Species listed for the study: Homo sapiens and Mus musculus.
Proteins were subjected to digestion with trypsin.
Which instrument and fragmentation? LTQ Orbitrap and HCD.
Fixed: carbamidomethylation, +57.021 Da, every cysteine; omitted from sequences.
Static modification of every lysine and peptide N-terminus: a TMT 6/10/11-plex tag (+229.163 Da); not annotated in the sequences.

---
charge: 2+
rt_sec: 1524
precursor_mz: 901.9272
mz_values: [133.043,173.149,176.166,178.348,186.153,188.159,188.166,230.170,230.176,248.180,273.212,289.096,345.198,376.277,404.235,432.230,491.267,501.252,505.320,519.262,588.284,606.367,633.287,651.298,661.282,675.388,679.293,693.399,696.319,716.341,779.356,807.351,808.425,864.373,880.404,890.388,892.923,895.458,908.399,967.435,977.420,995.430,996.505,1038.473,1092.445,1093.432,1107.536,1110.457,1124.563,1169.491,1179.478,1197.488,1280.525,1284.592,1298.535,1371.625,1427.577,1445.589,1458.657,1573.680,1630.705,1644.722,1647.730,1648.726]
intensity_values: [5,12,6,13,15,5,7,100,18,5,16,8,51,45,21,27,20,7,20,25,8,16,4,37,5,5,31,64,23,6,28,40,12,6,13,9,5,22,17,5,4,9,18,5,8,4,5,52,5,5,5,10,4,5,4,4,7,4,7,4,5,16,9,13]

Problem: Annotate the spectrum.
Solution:
376.28,y1
505.32,y2
606.37,y3
693.40,y4
808.43,y5
895.46,y6
996.51,y7
1124.56,y8
1284.59,y9
1371.63,y10
1458.66,y11
345.20,b1
432.23,b2
519.26,b3
679.29,b4
807.35,b5
908.40,b6
995.43,b7
1110.46,b8
1197.49,b9
1298.54,b10
1427.58,b11
675.39,y4-H2O
1107.54,y8-NH3
501.25,b3-H2O
661.28,b4-H2O
890.39,b6-H2O
977.42,b7-H2O
1092.45,b8-H2O
1093.43,b8-NH3
1179.48,b9-H2O
1280.53,b10-H2O
404.24,a2
491.27,a3
651.30,a4
779.36,a5
880.40,a6
967.44,a7
1169.49,a9
892.92,precursor-H2O^2
289.10,internal CQ
133.04,immonium C(cam)
230.17,whole tag

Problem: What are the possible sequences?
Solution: DSSCQTSDSTEK (confident)